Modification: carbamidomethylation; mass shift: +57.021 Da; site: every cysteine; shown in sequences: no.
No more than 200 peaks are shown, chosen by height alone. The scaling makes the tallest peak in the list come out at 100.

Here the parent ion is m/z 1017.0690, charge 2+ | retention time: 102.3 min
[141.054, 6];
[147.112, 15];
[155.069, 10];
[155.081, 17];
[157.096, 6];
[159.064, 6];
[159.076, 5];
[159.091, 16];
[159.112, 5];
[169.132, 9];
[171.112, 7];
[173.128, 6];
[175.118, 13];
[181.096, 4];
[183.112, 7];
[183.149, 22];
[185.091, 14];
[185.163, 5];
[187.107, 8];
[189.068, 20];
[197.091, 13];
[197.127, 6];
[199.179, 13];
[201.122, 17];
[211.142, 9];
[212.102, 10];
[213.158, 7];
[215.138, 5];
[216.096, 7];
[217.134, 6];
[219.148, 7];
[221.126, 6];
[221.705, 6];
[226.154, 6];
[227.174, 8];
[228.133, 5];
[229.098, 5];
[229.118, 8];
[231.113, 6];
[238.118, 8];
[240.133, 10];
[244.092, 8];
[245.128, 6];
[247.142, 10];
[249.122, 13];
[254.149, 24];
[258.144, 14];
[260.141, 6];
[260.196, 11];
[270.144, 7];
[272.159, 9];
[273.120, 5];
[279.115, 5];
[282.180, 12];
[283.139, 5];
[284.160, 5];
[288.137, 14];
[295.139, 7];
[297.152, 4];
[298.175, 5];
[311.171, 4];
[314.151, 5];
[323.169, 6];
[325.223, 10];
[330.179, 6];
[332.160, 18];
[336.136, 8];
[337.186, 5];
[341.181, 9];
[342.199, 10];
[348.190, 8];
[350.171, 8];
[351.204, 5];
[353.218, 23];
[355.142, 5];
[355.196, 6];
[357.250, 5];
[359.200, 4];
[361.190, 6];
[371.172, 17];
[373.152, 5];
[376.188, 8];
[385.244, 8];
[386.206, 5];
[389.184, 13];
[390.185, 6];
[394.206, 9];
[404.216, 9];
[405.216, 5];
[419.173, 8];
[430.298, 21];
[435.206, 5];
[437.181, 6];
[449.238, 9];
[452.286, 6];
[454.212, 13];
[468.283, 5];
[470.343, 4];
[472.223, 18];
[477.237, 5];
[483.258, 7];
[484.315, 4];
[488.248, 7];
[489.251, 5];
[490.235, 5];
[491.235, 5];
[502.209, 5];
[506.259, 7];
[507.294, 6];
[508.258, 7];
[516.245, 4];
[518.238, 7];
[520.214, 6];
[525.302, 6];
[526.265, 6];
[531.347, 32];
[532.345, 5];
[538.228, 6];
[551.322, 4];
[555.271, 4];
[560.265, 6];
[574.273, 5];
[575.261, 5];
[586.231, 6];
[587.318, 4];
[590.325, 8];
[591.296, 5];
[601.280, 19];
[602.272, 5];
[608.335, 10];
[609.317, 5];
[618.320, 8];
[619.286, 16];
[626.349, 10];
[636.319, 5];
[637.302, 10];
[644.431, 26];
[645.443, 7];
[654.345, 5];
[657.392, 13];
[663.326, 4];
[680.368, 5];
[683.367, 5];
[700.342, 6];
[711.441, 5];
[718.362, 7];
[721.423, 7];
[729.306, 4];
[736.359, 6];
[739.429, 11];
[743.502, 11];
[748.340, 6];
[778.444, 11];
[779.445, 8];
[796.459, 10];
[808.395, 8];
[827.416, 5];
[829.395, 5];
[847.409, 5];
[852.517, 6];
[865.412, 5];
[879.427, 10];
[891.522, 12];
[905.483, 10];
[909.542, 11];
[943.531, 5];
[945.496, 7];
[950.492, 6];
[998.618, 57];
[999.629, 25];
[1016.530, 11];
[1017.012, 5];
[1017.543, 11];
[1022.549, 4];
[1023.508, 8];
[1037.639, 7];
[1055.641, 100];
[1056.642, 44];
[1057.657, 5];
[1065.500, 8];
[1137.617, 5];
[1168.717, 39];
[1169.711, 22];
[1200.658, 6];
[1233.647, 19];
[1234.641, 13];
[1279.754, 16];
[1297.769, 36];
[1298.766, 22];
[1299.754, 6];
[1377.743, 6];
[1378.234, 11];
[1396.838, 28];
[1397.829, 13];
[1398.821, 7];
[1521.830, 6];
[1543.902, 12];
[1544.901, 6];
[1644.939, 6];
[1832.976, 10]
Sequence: MGVTTFVEIGPGTVLTGLIK, 99%
Chemical formula: C93H157N21O27S
Share of listed intensity explained: 52%
Cleavages seen: 15 of 19
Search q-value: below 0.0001
From protein: Malonyl CoA-acyl carrier protein transacylase (fabD, A0A0K2G8B4)
Observed mass: 2032.123 Da
Residues whose order the peaks leave open: M1-G2, P11-T13, G17-L18
Peak assignments: 1055.64 (y11), 998.62 (y10), 1056.64 (y11 isotope), 1168.72 (y12), 1297.77 (y13), 531.35 (y5), 1396.84 (y14), 644.43 (y6), 999.63 (y10 isotope), 254.15 (internal LTG-18), 1169.71 (y12 isotope), 1298.77 (y13 isotope), 430.30 (y4), 189.07 (b2), 472.22 (b5-18), 332.16 (internal TTF-18), 201.12 (internal VT), 155.08 (internal GP), 371.17 (b4-18), 1279.75 (y13-18), 619.29 (b6-18), 147.11 (y1), 258.14 (internal GVT), 288.14 (b3), 1397.83 (y14 isotope), 249.12 (internal TF), 199.18 (internal LI-28), 389.18 (b4), 1543.90 (y15), 260.20 (y2), 743.50 (y7), 342.20 (internal VEI), 240.13 (internal GVT-18), 637.30 (b6), 212.10 (internal GPG), 247.14 (internal FV), 449.24 (internal VTTF), 272.16 (internal LTG), 227.17 (internal LI), 229.12 (internal VE), 385.24 (internal LTGL), 350.17 (internal TTF), 376.19 (internal FVE), 348.19 (internal TFV), 213.16 (internal VL), 1398.82 (y14 2nd isotope), 219.15 (internal FV-28), 183.11 (internal VT-18), 1037.64 (y11-18), 171.11 (internal IG), 718.36 (b7-18), 260.14 (a3), 157.10 (internal GV), 221.13 (internal TF-28), 173.13 (internal VT-28), 390.19 (b4 isotope), 197.13 (internal LT-18), 1544.90 (y15 isotope), 736.36 (b7), 330.18 (internal TFV-18), 361.19 (a4), 355.20 (internal PGTV), 1644.94 (y16), 231.11 (internal TF-18), 185.16 (internal VL-28), 215.14 (internal LT), 468.28 (internal PGTVL), 490.24 (b5), 865.41 (b8), 159.08 (internal GT)

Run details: Sample from Nitrospira moscoviensis. Conditions of this sample: run type: fraction series; strain: M-1; genome: NZ_CP011801.1; material: cells; medium: NOB mineral salts medium with nitrite; setting: membrane bioreactor, steady state; extract: soluble protein fraction, high pH reversed-phase fractionated; fraction: high pH fraction 8. The protease here was trypsin. Data were collected on Q Exactive.